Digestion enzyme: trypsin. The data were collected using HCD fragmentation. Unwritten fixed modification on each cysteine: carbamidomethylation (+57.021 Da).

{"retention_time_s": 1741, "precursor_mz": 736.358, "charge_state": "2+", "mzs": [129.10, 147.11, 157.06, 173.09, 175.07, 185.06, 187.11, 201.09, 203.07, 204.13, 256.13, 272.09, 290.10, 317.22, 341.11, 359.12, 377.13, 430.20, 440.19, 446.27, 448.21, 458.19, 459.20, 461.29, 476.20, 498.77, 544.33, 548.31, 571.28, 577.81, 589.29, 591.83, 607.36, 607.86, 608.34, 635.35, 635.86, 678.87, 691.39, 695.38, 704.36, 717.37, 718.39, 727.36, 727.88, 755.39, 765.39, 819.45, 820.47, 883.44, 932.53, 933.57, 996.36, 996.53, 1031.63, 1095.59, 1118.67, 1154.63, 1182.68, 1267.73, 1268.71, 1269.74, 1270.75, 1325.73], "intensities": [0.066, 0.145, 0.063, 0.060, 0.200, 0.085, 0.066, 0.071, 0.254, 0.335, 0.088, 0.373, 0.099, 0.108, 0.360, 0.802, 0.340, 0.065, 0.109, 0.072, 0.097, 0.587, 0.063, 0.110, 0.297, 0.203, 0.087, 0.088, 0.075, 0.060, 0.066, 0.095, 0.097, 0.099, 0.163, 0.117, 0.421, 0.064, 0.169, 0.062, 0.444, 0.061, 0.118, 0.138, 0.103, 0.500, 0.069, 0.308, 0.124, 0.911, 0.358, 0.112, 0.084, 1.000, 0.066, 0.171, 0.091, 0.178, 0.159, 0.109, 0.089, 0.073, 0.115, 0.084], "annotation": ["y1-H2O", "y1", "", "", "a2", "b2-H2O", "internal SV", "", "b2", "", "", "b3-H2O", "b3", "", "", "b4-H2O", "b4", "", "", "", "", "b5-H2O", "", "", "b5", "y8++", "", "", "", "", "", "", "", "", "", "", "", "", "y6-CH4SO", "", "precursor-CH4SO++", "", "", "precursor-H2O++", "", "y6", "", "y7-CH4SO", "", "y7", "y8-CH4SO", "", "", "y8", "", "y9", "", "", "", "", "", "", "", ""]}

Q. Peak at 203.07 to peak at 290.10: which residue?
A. The residue mass of serine (S) is 87.03, which matches the gap of 87.03.

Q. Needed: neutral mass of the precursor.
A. 1470.701 Da, obtained as 2 × (m/z − 1.00728).

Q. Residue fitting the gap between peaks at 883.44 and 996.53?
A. gap=113.09; residue=leucine or isoleucine (L/I); residue mass=113.08

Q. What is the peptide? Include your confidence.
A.
- DSSSVIQFM[Oxidation]SRAK: 0.90

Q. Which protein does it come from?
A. Integrin alpha-9 (ITGA9, Q13797), residues 930 to 942.

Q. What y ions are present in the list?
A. y1, y6, y7, y8 and y9.

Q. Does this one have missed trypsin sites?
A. The count is 1, after R11.